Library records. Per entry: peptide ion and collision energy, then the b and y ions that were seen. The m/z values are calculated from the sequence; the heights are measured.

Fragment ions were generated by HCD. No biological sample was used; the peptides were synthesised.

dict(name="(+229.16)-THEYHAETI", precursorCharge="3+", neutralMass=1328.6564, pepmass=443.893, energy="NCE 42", MZ=[132.102,233.150,234.642,299.163,331.218,380.695,449.224,468.277,484.743,549.264,597.319,760.383], RelativeIntensity=[0.26,0.12,0.11,0.30,0.26,0.12,0.32,0.42,0.06,0.02,1.00,0.77], ion=["y1","y2","b2^2","b3^2","b1","b4^2","b5^2","b2","b6^2","b7^2","b3","b4"])

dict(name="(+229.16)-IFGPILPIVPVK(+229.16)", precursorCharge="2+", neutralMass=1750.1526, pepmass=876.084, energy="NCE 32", MZ=[343.254,376.276,441.305,475.344,490.323,547.344,572.397,644.397,671.465,704.960,757.481,784.549,870.565,881.602,967.618,994.686,1080.702,1107.770,1179.770,1204.823,1261.844,1375.891,1408.913], RelativeIntensity=[0.40,0.24,0.01,0.01,0.27,0.29,1.00,0.02,0.18,0.01,0.35,0.02,0.76,0.81,0.02,0.15,0.15,0.01,0.34,0.15,0.14,0.04,0.18], ion=["b1","y1","y6^2","y2","b2","b3","y3","b4","y4","y11^2","b5","y5","b6","y6","b7","y7","b8","y8","b9","y9","y10","b11","y11"])

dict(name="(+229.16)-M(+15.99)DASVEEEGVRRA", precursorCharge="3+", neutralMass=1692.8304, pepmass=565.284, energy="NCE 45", MZ=[246.156,279.677,344.198,408.720,473.241,492.233,522.775,563.270,566.291,601.810,650.302,659.323,687.390,816.432,945.475], RelativeIntensity=[0.42,1.00,0.98,0.67,0.11,0.28,0.30,0.25,0.69,1.00,0.50,0.45,0.16,0.12,0.20], ion=["y2","y5^2","y6^2","y7^2","y8^2","b2","y9^2","b3","y10^2","y11^2","b4","y12^2","y6","y7","y8"])